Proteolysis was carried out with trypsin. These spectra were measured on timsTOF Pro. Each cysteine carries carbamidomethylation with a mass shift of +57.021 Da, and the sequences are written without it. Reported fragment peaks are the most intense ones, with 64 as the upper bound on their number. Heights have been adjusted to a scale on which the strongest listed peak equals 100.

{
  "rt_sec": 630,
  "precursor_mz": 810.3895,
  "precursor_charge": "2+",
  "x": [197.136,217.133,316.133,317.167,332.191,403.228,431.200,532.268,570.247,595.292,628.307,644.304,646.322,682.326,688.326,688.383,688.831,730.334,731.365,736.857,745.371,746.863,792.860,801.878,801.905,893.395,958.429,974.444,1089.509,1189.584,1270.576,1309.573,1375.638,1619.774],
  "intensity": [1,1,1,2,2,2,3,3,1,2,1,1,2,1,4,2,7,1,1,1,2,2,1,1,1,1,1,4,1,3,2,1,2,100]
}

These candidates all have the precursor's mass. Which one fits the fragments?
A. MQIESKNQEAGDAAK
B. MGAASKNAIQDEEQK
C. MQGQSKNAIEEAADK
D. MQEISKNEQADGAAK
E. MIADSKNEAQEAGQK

Answer: E

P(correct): 99%
Annotation: 217.133 = a2; 332.191 = y3; 403.228 = y4; 431.200 = b4; 532.268 = y5; 595.292 = y11++; 628.307 = b6-H2O; 646.322 = b6; 688.326 = y13++; 731.365 = y7; 801.878 = parent-NH3++; 974.444 = y9; 1189.584 = y11; 1270.576 = b12-H2O; 1375.638 = y13; 1619.774 = parent